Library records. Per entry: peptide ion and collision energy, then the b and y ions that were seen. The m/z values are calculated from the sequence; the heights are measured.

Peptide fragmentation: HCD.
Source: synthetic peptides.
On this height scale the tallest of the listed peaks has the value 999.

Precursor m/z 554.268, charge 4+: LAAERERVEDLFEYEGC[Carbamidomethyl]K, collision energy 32
147.113 90 [y1]
185.128 30 [b2]
247.107 50 [y4 2+]
307.143 60 [y2]
328.639 60 [y5 2+]
364.165 300 [y3]
390.535 30 [b10 3+]
413.730 10 [b7 2+]
493.208 230 [y4]
527.786 30 [b9 2+]
585.299 999 [b10 2+]
641.841 789 [b11 2+]
656.271 340 [y5]
670.352 10 [b6]
677.314 20 [y16 3+]
700.993 30 [y17 3+]
715.375 500 [b12 2+]
779.897 509 [b13 2+]
785.313 140 [y6]
861.428 60 [b14 2+]

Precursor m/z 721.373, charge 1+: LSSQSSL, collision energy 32
132.102 100 [y1]
201.123 999 [b2]
219.134 150 [y2]
288.155 260 [b3]
306.166 200 [y3]
416.214 579 [b4]
434.225 190 [y4]
503.246 500 [b5]
521.257 170 [y5]
590.278 140 [b6]
608.289 120 [y6]

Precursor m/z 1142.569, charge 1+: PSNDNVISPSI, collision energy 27
316.187 90 [y3]
403.219 60 [y4]
414.162 240 [b4]
528.205 190 [b5]
627.273 999 [b6]
740.357 629 [b7]
827.389 629 [b8]

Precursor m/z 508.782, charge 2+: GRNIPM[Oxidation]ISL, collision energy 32
132.102 250 [y1]
214.130 30 [b2]
219.134 609 [y2]
269.658 599 [b5 2+]
328.173 160 [b3]
332.218 30 [y3]
343.176 709 [b6 2+]
399.718 90 [b7 2+]
441.257 659 [b4]
443.234 190 [b8 2+]
538.310 50 [b5]
576.306 110 [y5]
685.345 999 [b6]
798.429 320 [b7]
885.461 90 [b8]